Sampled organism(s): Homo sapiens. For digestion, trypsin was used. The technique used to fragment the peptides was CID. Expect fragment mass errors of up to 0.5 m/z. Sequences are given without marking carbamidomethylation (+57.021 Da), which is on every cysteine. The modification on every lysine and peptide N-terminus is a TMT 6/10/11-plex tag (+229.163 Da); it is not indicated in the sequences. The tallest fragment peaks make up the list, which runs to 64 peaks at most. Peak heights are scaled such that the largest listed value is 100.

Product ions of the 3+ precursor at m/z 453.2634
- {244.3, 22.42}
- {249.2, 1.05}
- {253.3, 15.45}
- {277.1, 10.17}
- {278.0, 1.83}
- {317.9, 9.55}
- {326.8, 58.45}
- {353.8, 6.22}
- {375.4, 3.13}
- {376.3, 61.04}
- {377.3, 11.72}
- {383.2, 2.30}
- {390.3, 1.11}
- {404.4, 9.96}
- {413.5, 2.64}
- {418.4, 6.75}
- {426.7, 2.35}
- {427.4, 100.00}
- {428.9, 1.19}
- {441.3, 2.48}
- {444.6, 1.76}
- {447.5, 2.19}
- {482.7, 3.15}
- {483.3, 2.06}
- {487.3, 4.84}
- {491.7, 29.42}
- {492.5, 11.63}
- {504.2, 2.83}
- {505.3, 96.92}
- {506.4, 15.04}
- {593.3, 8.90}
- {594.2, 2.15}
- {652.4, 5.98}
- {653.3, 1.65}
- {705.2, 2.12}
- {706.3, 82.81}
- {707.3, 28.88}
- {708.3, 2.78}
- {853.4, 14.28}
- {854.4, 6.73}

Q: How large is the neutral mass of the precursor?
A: Multiplying (m/z − 1.00728) by 3 gives a neutral mass of 1356.768 Da.

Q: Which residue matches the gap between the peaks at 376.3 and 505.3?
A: It works out to 129.0, which fits glutamate (E) (residue mass 129.0).

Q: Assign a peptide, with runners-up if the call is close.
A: FTDLFEK
Reliability: 0.85
Competing matches: YLEAEFK (prob. 0.10)
The evidence is split between these peptides.

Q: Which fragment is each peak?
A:
376.3: y1
505.3: y2
253.3: y2^2
652.4: y3
326.8: y3^2
383.2: y4^2
593.3: b3
706.3: b4
353.8: b4^2
853.4: b5
427.4: b5^2
487.3: y2-18
491.7: b6^2 or y6^2
506.4: y2 M+1
594.2: b3 M+1
653.3: y3 M+1
707.3: b4 M+1
854.4: b5 M+1